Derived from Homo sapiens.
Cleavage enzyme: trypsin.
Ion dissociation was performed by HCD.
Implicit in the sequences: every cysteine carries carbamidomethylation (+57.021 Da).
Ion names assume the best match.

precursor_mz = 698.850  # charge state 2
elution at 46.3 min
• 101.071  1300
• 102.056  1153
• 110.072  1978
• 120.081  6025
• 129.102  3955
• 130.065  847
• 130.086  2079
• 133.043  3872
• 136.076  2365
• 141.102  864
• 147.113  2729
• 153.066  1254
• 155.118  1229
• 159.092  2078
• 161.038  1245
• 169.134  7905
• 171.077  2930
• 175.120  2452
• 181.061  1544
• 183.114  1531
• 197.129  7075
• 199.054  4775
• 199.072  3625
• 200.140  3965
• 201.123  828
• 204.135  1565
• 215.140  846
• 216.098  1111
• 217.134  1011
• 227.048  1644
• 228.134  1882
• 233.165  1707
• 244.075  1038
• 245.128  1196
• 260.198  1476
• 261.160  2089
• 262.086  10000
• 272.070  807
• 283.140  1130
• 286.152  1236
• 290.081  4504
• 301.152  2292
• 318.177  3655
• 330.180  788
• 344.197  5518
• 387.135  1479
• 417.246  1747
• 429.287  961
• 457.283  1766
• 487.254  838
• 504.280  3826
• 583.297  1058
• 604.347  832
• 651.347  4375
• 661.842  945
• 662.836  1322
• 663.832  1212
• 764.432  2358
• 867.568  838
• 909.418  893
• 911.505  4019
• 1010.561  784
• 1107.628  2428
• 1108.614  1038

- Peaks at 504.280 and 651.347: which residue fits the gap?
  The two peaks differ by 147.067; this matches phenylalanine (F), residue mass 147.068.

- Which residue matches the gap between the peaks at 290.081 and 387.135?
  The match is proline (P): gap 97.054, residue mass 97.053.

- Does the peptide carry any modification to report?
  Negative.

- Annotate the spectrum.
  147.11 [y1 +K]; 204.14 [y2 +G]; 318.18 [y3 +N]; 417.25 [y4 +V]; 504.28 [y5 +S]; 651.35 [y6 +F]; 764.43 [y7 +L]; 911.51 [y8 +F]; 1010.56 [y9 +V]; 1107.63 [y10 +P]; 290.08 [b2 +CE]; 387.14 [b3 +P]; 129.10 [y1-H2O]; 130.09 [y1-NH3]; 301.15 [y3-NH3]; 487.25 [y5-NH3]; 272.07 [b2-H2O]; 133.04 [a1]; 262.09 [a2]; 169.13 [internal PV-CO]; 197.13 [internal PV]; 233.17 [internal FL-CO]; 261.16 [internal FL]; 344.20 [internal PVF]; 457.28 [internal PVFL]; 604.35 [internal PVFLF]; 102.06 [immonium E]; 120.08 [immonium F]

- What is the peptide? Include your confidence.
  CEPVFLFSVNGK - almost certain